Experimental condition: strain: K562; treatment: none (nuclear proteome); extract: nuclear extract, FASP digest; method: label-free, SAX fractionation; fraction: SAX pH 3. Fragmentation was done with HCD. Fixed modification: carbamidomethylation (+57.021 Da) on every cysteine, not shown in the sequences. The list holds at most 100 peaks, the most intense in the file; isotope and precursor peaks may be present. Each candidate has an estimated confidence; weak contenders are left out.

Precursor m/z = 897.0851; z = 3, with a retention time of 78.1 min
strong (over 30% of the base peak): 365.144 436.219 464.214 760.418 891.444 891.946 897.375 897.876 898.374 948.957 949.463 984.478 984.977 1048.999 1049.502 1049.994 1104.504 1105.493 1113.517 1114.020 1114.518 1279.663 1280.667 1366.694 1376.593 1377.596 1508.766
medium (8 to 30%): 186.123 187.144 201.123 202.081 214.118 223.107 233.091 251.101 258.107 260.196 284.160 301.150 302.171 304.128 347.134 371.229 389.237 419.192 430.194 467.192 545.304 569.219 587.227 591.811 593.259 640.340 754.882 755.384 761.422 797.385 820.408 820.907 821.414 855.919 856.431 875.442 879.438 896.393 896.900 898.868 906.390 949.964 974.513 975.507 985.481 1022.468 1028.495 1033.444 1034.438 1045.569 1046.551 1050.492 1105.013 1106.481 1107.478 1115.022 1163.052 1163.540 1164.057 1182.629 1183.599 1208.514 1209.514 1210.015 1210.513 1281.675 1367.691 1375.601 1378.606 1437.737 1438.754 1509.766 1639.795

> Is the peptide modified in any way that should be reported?
None.

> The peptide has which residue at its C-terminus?
Lysine (K).

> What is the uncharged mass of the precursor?
Neutral mass = 3 × (m/z − 1.00728) = 2688.233 Da.

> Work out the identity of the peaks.
internal NV-CO = 186.123, internal TV = 201.123, internal SN = 202.081, internal NV = 214.118, a2 = 223.107, b2-H2O = 233.091, b2 = 251.101, internal ADA = 258.107, y2 = 260.196, internal SNV = 301.150, b3-H2O = 347.134, b3 = 365.144, y3-H2O = 371.229, y3 = 389.237, internal SNVE = 430.194, a4 = 436.219, b4 = 464.214, y11^2+ = 591.811, b5 = 593.259, y12^2+ = 640.340, y15^2+ = 754.882, y15^2+ isotope = 755.384, y7 = 760.418, y7 isotope = 761.422, y16^2+ = 820.408, y16^2+ isotope = 820.907, y16^2+ 2nd isotope = 821.414, y17^2+ = 855.919, y8 = 875.442, y18^2+ = 891.444, y18^2+ isotope = 891.946, y19^2+ = 948.957, y19^2+ isotope = 949.463, y19^2+ 2nd isotope = 949.964, y9 = 974.513, y20^2+ = 984.478, y20^2+ isotope = 984.977, y20^2+ 2nd isotope = 985.481, y21^2+ = 1048.999, y21^2+ isotope = 1049.502, y21^2+ 2nd isotope = 1049.994, y21^2+ 3rd isotope = 1050.492, y22-H2O^2+ = 1104.504, y22-H2O^2+ isotope = 1105.013, y22^2+ = 1113.517, y22^2+ isotope = 1114.020, y22^2+ 2nd isotope = 1114.518, y22^2+ 3rd isotope = 1115.022, y23^2+ = 1163.052, y12 = 1279.663, y12 isotope = 1280.667, y12 2nd isotope = 1281.675, y13 = 1366.694, y13 isotope = 1367.691, y14 = 1437.737, y15 = 1508.766, y15 isotope = 1509.766, y16 = 1639.795

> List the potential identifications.
YSNVEEADAAMAASPHAVDGNTVELK
Match confidence: secure, 99%